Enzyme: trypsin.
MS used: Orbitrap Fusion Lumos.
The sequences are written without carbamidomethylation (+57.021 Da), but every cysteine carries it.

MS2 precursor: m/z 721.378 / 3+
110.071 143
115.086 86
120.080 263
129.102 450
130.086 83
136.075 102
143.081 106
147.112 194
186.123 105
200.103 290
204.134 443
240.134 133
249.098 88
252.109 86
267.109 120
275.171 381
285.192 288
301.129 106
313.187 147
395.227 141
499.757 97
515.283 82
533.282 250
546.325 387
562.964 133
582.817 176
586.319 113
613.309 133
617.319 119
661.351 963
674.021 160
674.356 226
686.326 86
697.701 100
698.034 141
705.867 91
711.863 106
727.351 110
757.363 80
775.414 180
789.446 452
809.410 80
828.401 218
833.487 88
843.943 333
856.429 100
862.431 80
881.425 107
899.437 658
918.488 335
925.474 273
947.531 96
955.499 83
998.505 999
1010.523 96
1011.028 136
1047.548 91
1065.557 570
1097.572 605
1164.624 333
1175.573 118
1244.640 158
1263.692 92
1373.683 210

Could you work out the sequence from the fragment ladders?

The precursor at m/z 721.378 with charge 3+ has a neutral mass of 2161.112 Da.

For the y series, read from the C-terminus and start from water plus a proton (19.018):
y1 147.112: +128.094 = K
y2 204.134: +57.022 = G
y3 275.171: +71.037 = A
y? 546.325: +271.154 = a gap of unknown composition
y? 661.351: +115.026 = D
y? 789.446: +128.095 = K
y? 918.488: +129.042 = E
y? 1065.557: +147.069 = F
y? 1164.624: +99.067 = V
y? 1263.692: +99.068 = V
What remains between the final y ion and the whole peptide (MH+)? 898.43 = a gap of unknown composition

Take a proton (1.007) as the start and read the b series from the N-terminus:
b2 143.081: +142.074 = tentatively A + A
b3 200.103: +57.022 = G
b4 313.187: +113.084 = L/I
b6 613.309: +300.122 = a gap that may be H + Y, or N + W (this step gives no order)
b7 727.351: +114.042 = N
b8 828.401: +101.050 = T
b9 899.437: +71.036 = A
b10 998.505: +99.068 = V
b11 1097.572: +99.067 = V
b12 1244.640: +147.068 = F
b13 1373.683: +129.043 = E

Partial sequence: [142.074]GL[300.122]NTAVVFEKD[271.154]AGK. Leu and Ile weigh the same, so both are written L.

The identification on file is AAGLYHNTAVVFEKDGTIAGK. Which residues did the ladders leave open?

The gap of 142.074 is AA, calculated 142.074.
The gap of 300.122 is YH, calculated 300.122.
The gap of 271.154 is GTI, calculated 271.153.
Whole peptide: calculated 2161.117 Da, measured 2161.112.

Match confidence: 0.99
Assigned peaks:
| m/z | ion |
|---|---|
| 110.071 | imm. H |
| 115.086 | a2 |
| 120.080 | imm. F |
| 129.102 | y1-H2O |
| 130.086 | y1-NH3 |
| 136.075 | imm. Y |
| 143.081 | b2 |
| 147.112 | y1 |
| 186.123 | y2-H2O |
| 200.103 | b3 |
| 204.134 | y2 |
| 252.109 | HN internal |
| 275.171 | y3 |
| 285.192 | a4 |
| 301.129 | YH internal |
| 313.187 | b4 |
| 395.227 | y8^2 |
| 499.757 | b10^2 |
| 533.282 | y10^2 |
| 546.325 | y6 |
| 582.817 | y11^2 |
| 613.309 | b6 |
| 661.351 | y7 |
| 674.021 | y19^3 |
| 674.356 | y19^3 iso1 |
| 697.701 | y20^3 |
| 698.034 | y20^3 iso1 |
| 727.351 | b7 |
| 775.414 | y15^2 |
| 789.446 | y8 |
| 828.401 | b8 |
| 843.943 | y16^2 |
| 881.425 | b9-H2O |
| 899.437 | b9 |
| 918.488 | y9 |
| 925.474 | y17^2 |
| 998.505 | b10 |
| 1010.523 | y19^2 |
| 1011.028 | y19^2 iso1 |
| 1047.548 | y10-H2O |
| 1065.557 | y10 |
| 1097.572 | b11 |
| 1164.624 | y11 |
| 1244.640 | b12 |
| 1263.692 | y12 |
| 1373.683 | b13 |